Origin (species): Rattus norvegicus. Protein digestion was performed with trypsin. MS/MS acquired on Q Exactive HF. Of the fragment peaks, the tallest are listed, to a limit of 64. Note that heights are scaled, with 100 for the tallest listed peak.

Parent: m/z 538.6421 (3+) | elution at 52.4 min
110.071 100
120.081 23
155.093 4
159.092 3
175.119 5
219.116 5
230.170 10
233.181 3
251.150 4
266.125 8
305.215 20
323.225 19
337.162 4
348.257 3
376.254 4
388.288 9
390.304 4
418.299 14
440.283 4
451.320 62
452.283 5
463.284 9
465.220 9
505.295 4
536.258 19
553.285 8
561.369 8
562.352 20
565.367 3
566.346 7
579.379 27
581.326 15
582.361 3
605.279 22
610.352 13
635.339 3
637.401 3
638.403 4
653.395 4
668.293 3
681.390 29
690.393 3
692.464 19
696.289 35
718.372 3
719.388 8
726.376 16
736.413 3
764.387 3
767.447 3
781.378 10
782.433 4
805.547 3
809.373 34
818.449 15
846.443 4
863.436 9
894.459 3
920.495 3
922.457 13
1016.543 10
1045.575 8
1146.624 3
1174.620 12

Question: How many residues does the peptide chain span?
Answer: Peptide length = 11 residues.

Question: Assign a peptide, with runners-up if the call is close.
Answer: HQAQAC(+57.02)LLLQK(+304.21) (99%)

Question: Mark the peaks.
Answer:
110.071	immonium H
266.125	b2
305.215	tag ion
337.162	b3
451.320	y1
465.220	b4
536.258	b5
561.369	y2-H2O
562.352	y2-NH3
579.379	y2
668.293	a6
692.464	y3
696.289	b6
781.378	a7
805.547	y4
809.373	b7
894.459	a8
922.457	b8